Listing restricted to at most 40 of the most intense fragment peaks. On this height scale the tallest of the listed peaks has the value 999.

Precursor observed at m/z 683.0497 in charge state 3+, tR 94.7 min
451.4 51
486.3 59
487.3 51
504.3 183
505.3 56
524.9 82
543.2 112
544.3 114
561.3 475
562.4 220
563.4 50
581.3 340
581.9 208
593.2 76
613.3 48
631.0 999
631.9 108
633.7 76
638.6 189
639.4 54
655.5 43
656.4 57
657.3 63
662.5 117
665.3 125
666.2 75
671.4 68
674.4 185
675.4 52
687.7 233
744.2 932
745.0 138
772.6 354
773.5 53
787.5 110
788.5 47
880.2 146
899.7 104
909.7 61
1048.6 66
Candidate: (+304.21)-LGSLEEDLVLIGNTGGR
Posterior probability: 0.90
Competing matches: none
Formula: C82[13C]7H152N22[15N]2O30 | Theoretical neutral mass: 2046.1282 Da | Precursor error: -0.4 ppm | Bonds covered: 7 of 16 | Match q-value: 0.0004 | From protein: Teneurin-1 (TENM1, Q9UKZ4) | Residues: 2578-2594 | Observed mass: 2046.127 Da | Order not shown by the fragments: L1-D7, N13-T14, G15-R17
What each peak is:
y5	504.3
y6	561.3
y7	674.4
y8	787.5
b7	1048.6
b7++	524.9
b8++	581.3
b9++	631.0
b10++	687.7
b11++	744.2
b12++	772.6
b14++	880.2
y5-H2O	486.3
y6-H2O	543.2
y7-H2O	656.4
y12-H2O++	613.3
b15-H2O++	899.7
y6-NH3 or b3-H2O	544.3
y5 isotope	505.3
y8 isotope	788.5

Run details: Taxon: Homo sapiens. Sample conditions: material: retina (macular punch inferior to fovea); mixed in multiplex: post-mortem interval 12 h and 18 h, 7 donors; fraction: high pH fraction 24% acetonitrile. The digest was prepared with trypsin. The measurements used Orbitrap Eclipse as the mass spectrometer and CID for fragmentation. The fragment scans are low resolution (about ±0.5 m/z).